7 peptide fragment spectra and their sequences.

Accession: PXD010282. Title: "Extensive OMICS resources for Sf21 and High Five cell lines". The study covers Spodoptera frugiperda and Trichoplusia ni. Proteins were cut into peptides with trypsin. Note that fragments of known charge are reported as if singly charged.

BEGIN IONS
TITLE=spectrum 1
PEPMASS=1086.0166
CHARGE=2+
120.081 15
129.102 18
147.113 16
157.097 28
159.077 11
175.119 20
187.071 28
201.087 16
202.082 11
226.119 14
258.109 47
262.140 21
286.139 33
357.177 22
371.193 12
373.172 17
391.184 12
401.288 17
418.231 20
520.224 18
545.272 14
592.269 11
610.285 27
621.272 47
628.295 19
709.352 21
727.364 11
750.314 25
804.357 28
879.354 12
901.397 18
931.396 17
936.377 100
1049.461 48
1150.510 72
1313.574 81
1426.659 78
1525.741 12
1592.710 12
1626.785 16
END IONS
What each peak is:
y1 +K: 147.11
y2 +D: 262.14
y3 +E: 391.18
y4 +E: 520.22
y5 +T: 621.27
y6 +E: 750.31
y7 +E: 879.35
y8 +G: 936.38
y9 +I: 1049.46
y10 +T: 1150.51
y11 +Y: 1313.57
y12 +L: 1426.66
y14 +TV: 1626.79
b2 +VG: 157.10
b3 +E: 286.14
b4 +A: 357.18
y3-H2O: 373.17
b7-H2O: 628.30
b8-H2O: 727.36
a2: 129.10
AS internal: 159.08
GE internal: 187.07
EA internal: 201.09
GEA internal: 258.11
Best hit: VGEASTTVLYTIGEETEEDK (firm)
Modified residues: none; Mass error: +1.0 ppm

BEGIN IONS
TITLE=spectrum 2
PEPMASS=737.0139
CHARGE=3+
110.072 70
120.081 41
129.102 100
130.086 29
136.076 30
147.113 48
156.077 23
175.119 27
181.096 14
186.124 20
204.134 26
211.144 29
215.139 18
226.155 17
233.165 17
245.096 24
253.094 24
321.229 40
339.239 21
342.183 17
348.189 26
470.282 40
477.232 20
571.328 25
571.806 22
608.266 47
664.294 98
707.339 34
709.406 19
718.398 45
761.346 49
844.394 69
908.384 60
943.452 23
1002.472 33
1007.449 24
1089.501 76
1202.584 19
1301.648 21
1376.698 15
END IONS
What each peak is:
y1 +K: 147.11
y2 +G: 204.13
y4 +GS: 348.19
y5 +E: 477.23
y6 +M: 608.27
y7 +V: 707.34
y8 +H: 844.39
y10 +GT: 1002.47
y11 +S: 1089.50
y12 +L: 1202.58
y13 +V: 1301.65
b2 +KG: 186.12
b6: 664.29
b7 +P: 761.35
b8 +M(ox): 908.38
b9 +V: 1007.45
y1-H2O: 129.10
y1-NH3: 130.09
b9-CH4SO: 943.45
PM(ox) internal: 245.10
imm(H): 110.07
imm(F): 120.08
Best hit: KGESFDPM(ox)VLSGTHVMEGSGK (firm)
Modified residues: oxidation on M8; Mass error: +0.3 ppm

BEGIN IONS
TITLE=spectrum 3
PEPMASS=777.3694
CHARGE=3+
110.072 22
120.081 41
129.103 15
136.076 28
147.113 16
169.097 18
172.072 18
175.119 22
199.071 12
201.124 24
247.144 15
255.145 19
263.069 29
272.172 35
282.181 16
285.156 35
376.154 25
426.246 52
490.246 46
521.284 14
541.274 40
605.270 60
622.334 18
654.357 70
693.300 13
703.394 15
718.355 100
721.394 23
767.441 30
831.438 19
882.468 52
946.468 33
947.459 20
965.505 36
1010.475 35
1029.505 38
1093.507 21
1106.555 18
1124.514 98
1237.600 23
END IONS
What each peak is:
y1 +R: 175.12
y2 +P: 272.17
y4 +AM(ox): 490.25
y5 +D: 605.27
y6 +I: 718.36
y7 +I: 831.44
y8 +D: 946.47
y9 +M(ox): 1093.51
b2 +NG: 172.07
b3 +L: 285.16
b5 +VH: 521.28
b6 +T: 622.33
b7 +V: 721.39
b9 +C(cam)E: 1010.48
b10 +N: 1124.51
b11 +I: 1237.60
y2-NH3: 255.15
y4-CH4SO: 426.25
y5-CH4SO: 541.27
y6-CH4SO: 654.36
y7-CH4SO: 767.44
y8-CH4SO: 882.47
y9-CH4SO: 1029.51
b7-H2O: 703.39
TV internal: 201.12
M(ox)D internal: 263.07
IM(ox)D internal: 376.15
imm(H): 110.07
Best hit: NGLVHTVC(cam)ENIM(ox)DIIDAM(ox)PR (firm)
Modified residues: carbamidomethylation on C8, oxidation on M12 and oxidation on M18; Mass error: -0.0 ppm

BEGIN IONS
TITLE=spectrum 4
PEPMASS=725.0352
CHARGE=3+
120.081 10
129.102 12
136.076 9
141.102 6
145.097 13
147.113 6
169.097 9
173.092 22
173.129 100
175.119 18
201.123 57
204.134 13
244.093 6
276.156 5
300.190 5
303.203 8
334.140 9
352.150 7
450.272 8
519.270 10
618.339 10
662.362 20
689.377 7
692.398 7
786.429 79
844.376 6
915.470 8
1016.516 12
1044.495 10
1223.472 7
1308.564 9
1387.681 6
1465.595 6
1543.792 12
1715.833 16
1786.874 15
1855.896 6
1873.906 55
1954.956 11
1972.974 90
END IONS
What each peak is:
y1 +R: 175.12
y4 +C(cam)AL: 519.27
y5 +V: 618.34
y6 +A: 689.38
y7 +P: 786.43
y9 +TE: 1016.52
y13: 1543.79
y15 +GD: 1715.83
y16 +A: 1786.87
y17 +S: 1873.91
y18 +V: 1972.97
b2 +TV: 201.12
b3 +V: 300.19
b10: 1044.50
b13 +ITE: 1387.68
y17-H2O: 1855.90
y18-H2O: 1954.96
a2: 173.13
PA-CO internal: 141.10
PA internal: 169.10
AGD internal: 244.09
Best hit: TVVSAGDREEITEPAVC(cam)ALR (firm)
Modified residues: carbamidomethylation on C17; Mass error: -0.3 ppm

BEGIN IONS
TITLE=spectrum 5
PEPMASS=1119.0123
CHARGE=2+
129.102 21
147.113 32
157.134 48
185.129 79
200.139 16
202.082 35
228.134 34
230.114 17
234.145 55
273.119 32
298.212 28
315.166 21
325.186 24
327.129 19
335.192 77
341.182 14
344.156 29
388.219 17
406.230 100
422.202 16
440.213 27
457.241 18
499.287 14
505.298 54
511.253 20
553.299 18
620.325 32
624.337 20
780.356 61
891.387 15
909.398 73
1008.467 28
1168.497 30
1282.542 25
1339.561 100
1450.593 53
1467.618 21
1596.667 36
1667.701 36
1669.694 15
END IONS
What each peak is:
y1 +K: 147.11
y2 +S: 234.15
y3 +T: 335.19
y4 +A: 406.23
y5 +V: 505.30
y6 +D: 620.33
y7 +C(cam): 780.36
y8 +E: 909.40
y9 +V: 1008.47
y10 +C(cam): 1168.50
y11 +N: 1282.54
y12 +G: 1339.56
y13 +Q: 1467.62
y14 +E: 1596.67
y15 +A: 1667.70
b2 +AL: 185.13
b3 +L: 298.21
b5 +NS: 499.29
y1-H2O: 129.10
y4-H2O: 388.22
y8-H2O: 891.39
y13-NH3: 1450.59
b6-NH3: 553.30
b7-NH3: 624.34
a2: 157.13
LN-CO internal: 200.14
NS internal: 202.08
LN internal: 228.13
SAA internal: 230.11
NSA internal: 273.12
LNS internal: 315.17
NSAA internal: 344.16
Best hit: ALLNSAAEQGNC(cam)VEC(cam)DVATSK (firm)
Modified residues: carbamidomethylation on C12 and carbamidomethylation on C15; Mass error: +0.0 ppm

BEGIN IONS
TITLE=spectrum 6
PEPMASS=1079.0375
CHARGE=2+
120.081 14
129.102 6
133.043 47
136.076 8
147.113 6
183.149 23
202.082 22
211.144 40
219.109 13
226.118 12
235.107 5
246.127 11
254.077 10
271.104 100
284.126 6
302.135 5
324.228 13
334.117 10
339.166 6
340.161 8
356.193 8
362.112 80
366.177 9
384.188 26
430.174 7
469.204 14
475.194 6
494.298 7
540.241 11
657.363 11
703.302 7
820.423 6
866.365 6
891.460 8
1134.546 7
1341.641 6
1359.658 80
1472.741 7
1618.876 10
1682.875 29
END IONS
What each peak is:
y1 +K: 147.11
y4 +SFL: 494.30
y5 +Y: 657.36
y6 +Y: 820.42
y7 +A: 891.46
y9 +NE: 1134.55
y11 +PQ: 1359.66
y12 +I: 1472.74
y14 +PI: 1682.88
b2 +SN: 202.08
b3 +C(cam): 362.11
b4 +I: 475.19
y1-H2O: 129.10
y11-H2O: 1341.64
a3: 334.12
IP-CO internal: 183.15
IP internal: 211.14
PQ internal: 226.12
AY internal: 235.11
IPI internal: 324.23
PQN internal: 340.16
PQNE internal: 469.20
PQNEA internal: 540.24
PQNEAY internal: 703.30
imm(F): 120.08
imm(C(cam)): 133.04
imm(Y): 136.08
Best hit: SNC(cam)IPIIPQNEAYYSFLK (firm)
Modified residues: carbamidomethylation on C3; Mass error: -0.4 ppm

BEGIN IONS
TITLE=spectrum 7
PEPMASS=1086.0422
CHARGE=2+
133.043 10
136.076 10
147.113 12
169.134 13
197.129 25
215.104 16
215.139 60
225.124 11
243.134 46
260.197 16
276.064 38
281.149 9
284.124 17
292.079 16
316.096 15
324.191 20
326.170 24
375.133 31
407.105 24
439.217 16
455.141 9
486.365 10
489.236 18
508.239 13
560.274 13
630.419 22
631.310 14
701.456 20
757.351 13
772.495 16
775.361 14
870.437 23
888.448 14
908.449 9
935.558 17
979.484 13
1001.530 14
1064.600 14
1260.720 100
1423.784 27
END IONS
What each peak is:
y1 +K: 147.11
y2 +I: 260.20
y4 +LI: 486.37
y6 +GS: 630.42
y7 +A: 701.46
y8 +A: 772.50
y9 +Y: 935.56
y10 +E: 1064.60
y12 +PV: 1260.72
y13 +Y: 1423.78
b2 +EI: 243.13
b2-H2O: 225.12
b3-H2O: 324.19
b4-H2O: 439.22
a2: 215.14
PV-CO internal: 169.13
PV internal: 197.13
VD internal: 215.10
DC(cam) internal: 276.06
C(cam)M internal: 292.08
PVE internal: 326.17
VDC(cam) internal: 375.13
DC(cam)M internal: 407.11
C(cam)MY internal: 455.14
YPVE internal: 489.24
PVEYA internal: 560.27
PVEYAA internal: 631.31
imm(C(cam)): 133.04
imm(Y): 136.08
Best hit: EIVDC(cam)MYPVEYAAGSLIIK (firm)
Modified residues: carbamidomethylation on C5; Mass error: +0.4 ppm